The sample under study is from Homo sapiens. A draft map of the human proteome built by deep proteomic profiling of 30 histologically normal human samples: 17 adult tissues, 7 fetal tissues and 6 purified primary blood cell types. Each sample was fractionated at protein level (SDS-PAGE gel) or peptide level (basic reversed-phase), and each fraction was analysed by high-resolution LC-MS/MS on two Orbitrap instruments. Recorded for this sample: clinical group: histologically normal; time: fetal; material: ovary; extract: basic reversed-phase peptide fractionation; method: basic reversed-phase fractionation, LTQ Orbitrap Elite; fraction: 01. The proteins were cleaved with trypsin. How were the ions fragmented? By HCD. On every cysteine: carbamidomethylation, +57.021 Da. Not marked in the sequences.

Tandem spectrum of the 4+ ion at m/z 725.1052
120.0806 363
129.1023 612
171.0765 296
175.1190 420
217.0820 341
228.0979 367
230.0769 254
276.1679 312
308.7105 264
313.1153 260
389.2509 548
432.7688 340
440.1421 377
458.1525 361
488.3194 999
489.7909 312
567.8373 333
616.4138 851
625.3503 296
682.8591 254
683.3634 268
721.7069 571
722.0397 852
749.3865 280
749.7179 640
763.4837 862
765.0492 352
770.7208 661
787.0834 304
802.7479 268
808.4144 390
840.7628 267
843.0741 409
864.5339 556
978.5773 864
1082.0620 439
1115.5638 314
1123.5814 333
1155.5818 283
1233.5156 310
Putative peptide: GSTDNLM(+15.99)DDIERAVDDGVNTFKVLTR [firm, 99%]
Mods: oxidation on M7; Molecular formula: C120H197N35O46S; Precursor mass error: +1.5 ppm; Taxon: Homo sapiens; Precursor neutral mass: 2896.392 Da; Order taken from the database: G1-N5, D9-V14, G17-V18
Ions assigned:
120.0806  F immonium
175.1190  y1
217.0820  int. TD
228.0979  b3-H2O
230.0769  int. DN
276.1679  y2
308.7105  y5^2+
389.2509  y3
432.7688  y7^2+
458.1525  b5-NH3
488.3194  y4
489.7909  y8^2+
567.8373  y10^2+
616.4138  y5
625.3503  y11^2+
682.8591  y12^2+
683.3634  y18^3+
721.7069  y19^3+
722.0397  y19^3+ isotope
763.4837  y6
770.7208  y20^3+
808.4144  y21^3+
864.5339  y7
978.5773  y8
1082.0620  y19^2+
1123.5814  y20-CH4SO^2+
1155.5818  y20^2+